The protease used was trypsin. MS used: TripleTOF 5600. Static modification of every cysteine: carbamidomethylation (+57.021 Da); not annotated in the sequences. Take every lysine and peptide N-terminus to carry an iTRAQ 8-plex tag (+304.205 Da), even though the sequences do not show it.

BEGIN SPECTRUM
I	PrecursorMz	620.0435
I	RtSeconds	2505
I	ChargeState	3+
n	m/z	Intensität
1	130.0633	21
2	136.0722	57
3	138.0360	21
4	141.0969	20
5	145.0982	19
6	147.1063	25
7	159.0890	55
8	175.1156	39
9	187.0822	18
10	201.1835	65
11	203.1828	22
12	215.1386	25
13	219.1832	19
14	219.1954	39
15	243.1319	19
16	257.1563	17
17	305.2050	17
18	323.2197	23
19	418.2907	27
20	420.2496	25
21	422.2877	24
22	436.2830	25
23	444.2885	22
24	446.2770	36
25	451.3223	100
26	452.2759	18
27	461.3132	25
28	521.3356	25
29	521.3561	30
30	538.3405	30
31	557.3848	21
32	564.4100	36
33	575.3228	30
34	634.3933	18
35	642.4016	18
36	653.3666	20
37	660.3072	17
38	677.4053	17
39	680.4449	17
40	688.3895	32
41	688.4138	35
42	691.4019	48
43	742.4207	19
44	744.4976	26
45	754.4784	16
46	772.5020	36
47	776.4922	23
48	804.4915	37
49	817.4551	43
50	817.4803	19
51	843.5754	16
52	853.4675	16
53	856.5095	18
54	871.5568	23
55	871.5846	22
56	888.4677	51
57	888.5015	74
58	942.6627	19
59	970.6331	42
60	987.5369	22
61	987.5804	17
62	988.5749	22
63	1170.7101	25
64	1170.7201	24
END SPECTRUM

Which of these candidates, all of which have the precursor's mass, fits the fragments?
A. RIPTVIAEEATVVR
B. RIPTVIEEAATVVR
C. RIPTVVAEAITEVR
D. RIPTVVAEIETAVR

D, i.e. RIPTVVAEIETAVR. Looking at matched b and y ions, we get 6 for A, 6 for B, 12 for C and 15 for D.

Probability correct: 99%
Peak labels: {"175.1156": "y1", "257.1563": "y2-NH3", "436.2830": "b5^2", "446.2770": "y4", "461.3132": "b1", "521.3356": "b7^2", "575.3228": "y5", "642.4016": "b9^2", "688.3895": "y6", "744.4976": "a4", "754.4784": "b4-H2O", "772.5020": "b4", "817.4551": "y7", "871.5568": "b5", "888.4677": "y8", "970.6331": "b6", "987.5369": "y9", "1170.7101": "b8"}